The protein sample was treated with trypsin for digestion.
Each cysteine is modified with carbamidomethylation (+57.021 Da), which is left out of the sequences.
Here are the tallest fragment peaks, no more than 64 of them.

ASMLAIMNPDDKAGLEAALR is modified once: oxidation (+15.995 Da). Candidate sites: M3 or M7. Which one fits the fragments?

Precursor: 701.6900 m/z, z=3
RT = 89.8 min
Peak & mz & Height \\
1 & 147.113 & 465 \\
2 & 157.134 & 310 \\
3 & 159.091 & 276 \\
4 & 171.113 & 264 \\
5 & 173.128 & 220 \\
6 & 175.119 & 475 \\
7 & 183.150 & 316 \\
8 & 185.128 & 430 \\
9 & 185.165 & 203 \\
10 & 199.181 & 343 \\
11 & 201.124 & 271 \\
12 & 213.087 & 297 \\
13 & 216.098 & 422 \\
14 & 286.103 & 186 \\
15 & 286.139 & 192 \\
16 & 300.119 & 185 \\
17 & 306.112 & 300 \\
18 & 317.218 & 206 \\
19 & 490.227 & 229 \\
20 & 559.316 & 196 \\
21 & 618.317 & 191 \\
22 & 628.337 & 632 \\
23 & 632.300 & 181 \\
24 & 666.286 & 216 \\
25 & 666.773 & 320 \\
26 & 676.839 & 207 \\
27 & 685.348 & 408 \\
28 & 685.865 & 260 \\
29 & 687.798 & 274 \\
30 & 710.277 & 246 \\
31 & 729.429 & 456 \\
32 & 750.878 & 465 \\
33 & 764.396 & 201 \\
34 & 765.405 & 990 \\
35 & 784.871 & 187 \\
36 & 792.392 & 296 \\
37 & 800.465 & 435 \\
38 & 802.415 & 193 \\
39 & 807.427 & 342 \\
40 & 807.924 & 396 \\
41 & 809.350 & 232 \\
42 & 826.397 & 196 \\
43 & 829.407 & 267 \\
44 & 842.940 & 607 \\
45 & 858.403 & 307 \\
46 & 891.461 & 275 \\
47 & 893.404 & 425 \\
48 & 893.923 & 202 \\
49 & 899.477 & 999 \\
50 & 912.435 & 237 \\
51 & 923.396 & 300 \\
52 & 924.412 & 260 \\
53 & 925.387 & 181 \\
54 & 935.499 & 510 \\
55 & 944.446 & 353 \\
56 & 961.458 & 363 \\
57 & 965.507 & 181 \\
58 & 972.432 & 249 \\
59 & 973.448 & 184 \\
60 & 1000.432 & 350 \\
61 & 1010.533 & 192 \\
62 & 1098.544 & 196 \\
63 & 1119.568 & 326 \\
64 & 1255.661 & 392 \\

Site = M3; peptide = ASM[Oxidation]LAIMNPDDKAGLEAALR. Fits M3, not M7: y14++ at 750.878, y16++ at 842.940 and y17++ at 899.477.

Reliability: 99%
Ion assignments: y1 at 175.119; b3 at 306.112; b5 at 490.227; y5 at 559.316; y12++ at 628.337; y13-NH3++ at 676.839; y13++ at 685.348; y7 at 729.429; y14++ at 750.878; y8 at 800.465; y15++ at 807.427; y15++ isotope at 807.924; y16++ at 842.940; y17++ at 899.477; y12 at 1255.661